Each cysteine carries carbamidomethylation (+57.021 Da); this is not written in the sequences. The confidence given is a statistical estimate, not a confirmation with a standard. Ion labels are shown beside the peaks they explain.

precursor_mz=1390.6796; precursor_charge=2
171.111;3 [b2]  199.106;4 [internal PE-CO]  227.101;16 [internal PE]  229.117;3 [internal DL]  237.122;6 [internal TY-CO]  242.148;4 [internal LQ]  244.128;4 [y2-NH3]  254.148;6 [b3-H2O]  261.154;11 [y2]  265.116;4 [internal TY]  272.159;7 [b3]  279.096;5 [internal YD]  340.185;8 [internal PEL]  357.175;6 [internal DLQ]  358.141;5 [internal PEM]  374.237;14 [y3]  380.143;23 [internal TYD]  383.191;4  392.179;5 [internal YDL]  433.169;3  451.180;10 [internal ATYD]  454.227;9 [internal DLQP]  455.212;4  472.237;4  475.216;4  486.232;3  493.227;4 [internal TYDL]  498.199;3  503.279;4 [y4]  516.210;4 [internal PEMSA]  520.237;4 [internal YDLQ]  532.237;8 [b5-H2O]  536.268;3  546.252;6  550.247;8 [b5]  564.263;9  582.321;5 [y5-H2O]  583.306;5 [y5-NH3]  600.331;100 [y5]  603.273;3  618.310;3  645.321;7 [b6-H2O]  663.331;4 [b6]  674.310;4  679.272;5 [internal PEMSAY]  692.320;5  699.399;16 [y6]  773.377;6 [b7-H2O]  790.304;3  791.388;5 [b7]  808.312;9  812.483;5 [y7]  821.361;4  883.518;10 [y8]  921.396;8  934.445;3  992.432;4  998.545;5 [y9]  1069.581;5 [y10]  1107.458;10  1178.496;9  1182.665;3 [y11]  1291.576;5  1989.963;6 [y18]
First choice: VATYDLQPEMSAYELADALVPELNK (confident)
Modified residues: none
Molecular formula: C124H194N28O42S
Mass error: -6.5 ppm
Matched intensity: 77%
Backbone bonds with an ion: 15 of 24
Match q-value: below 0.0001
Protein: 2,3-bisphosphoglycerate-independent phosphoglycerate mutase (gpmI, A5FJ26)
Location: 361-385
Protein's organism: Flavobacterium johnsoniae
Residues whose order the peaks leave open: V1-A2, Y4-D5, P8-E14, N24-K25

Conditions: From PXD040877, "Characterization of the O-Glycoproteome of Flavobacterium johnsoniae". The biological material was derived from Flavobacterium johnsoniae UW101. Digestion of the proteins employed trypsin. Instrument: Orbitrap Fusion Lumos.